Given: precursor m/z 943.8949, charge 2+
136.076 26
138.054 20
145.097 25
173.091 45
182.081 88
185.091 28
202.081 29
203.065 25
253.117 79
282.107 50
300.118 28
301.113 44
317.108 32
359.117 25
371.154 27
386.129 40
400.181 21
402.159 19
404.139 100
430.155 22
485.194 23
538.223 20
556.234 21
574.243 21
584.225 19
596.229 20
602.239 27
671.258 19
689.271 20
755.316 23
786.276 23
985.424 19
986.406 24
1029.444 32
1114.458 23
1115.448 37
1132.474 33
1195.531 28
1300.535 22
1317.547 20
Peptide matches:
* SDNSPTSNSLEGGADTTAY - very high
PTMs: none
Monoisotopic mass: 1885.7814 Da
Share of listed intensity explained: 71%
Protein: ADAMTS-like protein 2 (Adamtsl2, Q7TSK7)
Protein's organism: Mus musculus
Termini: one end was not made by the enzyme
Explained peaks:
136.076 26 immonium Y
138.054 20 ?
145.097 25 int TA-CO
173.091 45 int TA
182.081 88 y1+
185.091 28 int SP
202.081 29 int NS
203.065 25 b2+
253.117 79 y2+
282.107 50 ?
300.118 28 ?
301.113 44 int GGAD
317.108 32 b3+
359.117 25 ?
371.154 27 ?
386.129 40 b4-H2O+
400.181 21 int NSPT
402.159 19 ?
404.139 100 b4+
430.155 22 ?
485.194 23 ?
538.223 20 ?
556.234 21 ?
574.243 21 a6+
584.225 19 b6-H2O+
596.229 20 ?
602.239 27 b6+
671.258 19 b7-H2O+
689.271 20 b7+
755.316 23 y8+
786.276 23 ?
985.424 19 b10-H2O+
986.406 24 b10-NH3+
1029.444 32 ?
1114.458 23 b11-H2O+
1115.448 37 b11-NH3+
1132.474 33 b11+
1195.531 28 ?
1300.535 22 b14-NH3+
1317.547 20 b14+

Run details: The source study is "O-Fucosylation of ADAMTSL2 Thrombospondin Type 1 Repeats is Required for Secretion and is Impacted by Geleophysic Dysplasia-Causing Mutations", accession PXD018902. Species of origin: Mus musculus. Sample conditions: strain: HEK293T (expression host); material: purified recombinant ADAMTSL2-Myc-6xHis protein. Enzyme used for proteolysis: chymotrypsin. Acquisition: HCD on Q Exactive.